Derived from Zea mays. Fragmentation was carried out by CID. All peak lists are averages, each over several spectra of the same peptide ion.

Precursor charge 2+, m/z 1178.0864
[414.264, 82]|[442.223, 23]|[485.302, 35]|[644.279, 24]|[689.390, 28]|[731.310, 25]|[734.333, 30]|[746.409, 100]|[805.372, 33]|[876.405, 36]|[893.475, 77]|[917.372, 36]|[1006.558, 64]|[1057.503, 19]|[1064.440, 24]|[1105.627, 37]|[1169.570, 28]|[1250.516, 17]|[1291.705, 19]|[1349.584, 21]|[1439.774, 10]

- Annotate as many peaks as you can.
  414.264 is y4, 485.302 is y5 +A, 689.390 is y7 +GF, 746.409 is y8 +G, 893.475 is y9 +F, 1006.558 is y10 +L, 1105.627 is y11 +V, 1291.705 is y12 +W, 1057.503 is y20²⁺, 442.223 is b4, 644.279 is b6 +SD, 731.310 is b7 +S, 917.372 is b9 +GE, 1064.440 is b10 +F, 1250.516 is b11 +W, 1349.584 is b12 +V

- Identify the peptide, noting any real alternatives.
  LQAESDSGEFWVLFGGFAPIGK
Estimated probability: 99%